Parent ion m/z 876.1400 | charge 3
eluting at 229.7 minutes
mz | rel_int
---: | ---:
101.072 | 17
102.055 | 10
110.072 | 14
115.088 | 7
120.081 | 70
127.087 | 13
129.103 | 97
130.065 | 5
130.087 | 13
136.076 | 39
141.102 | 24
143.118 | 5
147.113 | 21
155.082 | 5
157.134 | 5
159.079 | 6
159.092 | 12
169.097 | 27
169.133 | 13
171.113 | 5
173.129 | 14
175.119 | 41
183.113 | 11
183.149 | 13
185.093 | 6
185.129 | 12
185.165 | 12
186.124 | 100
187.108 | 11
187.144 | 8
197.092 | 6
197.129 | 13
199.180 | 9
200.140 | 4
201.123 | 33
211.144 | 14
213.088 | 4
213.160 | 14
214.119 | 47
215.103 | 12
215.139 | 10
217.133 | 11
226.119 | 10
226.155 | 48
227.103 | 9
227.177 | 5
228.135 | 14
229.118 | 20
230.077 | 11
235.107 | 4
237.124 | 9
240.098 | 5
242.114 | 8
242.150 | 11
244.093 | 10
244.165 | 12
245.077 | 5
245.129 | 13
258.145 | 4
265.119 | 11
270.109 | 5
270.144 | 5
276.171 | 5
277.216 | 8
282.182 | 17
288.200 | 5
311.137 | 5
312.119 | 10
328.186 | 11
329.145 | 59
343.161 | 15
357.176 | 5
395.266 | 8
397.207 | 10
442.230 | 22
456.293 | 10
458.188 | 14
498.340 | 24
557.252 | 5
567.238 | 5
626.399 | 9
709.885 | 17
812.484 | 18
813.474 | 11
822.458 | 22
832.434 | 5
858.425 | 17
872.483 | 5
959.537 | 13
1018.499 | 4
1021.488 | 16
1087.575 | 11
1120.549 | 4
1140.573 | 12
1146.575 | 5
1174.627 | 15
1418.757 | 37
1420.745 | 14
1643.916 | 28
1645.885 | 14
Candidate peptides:
* NVDLN[Deamidated]DVLVPKPFSQFWQPLLR, 98%
Modified residues: deamidation on N5
Theoretical neutral mass: 2625.3955 Da
From protein: Ribosomal biogenesis protein LAS1L (LAS1L, Q9Y4W2)
Residues: 366-387
Organism: Homo sapiens
Fragment annotation:
mz,ion
101.07,imm(Q)
120.08,imm(F)
159.09,imm(W)
175.12,y1
186.12,a2
197.09,b2-NH3
214.12,b2
288.20,y2
311.14,b3-H2O
312.12,b3-NH3
328.19,internal VDL
329.15,b3
442.23,b4
498.34,y4
557.25,b5
626.40,y5
709.89,y11 2+
812.48,y6
822.46,y13 2+
959.54,y7
1174.63,y9
1418.76,y11
1643.92,y13

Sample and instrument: The sample was obtained from Homo sapiens. The sample: material: peripheral blood mononuclear cells; treatment: untreated control; extract: nuclear proteins; method: Q Exactive LC-MS/MS. Enzyme used for proteolysis: trypsin. The fragmentation method was HCD.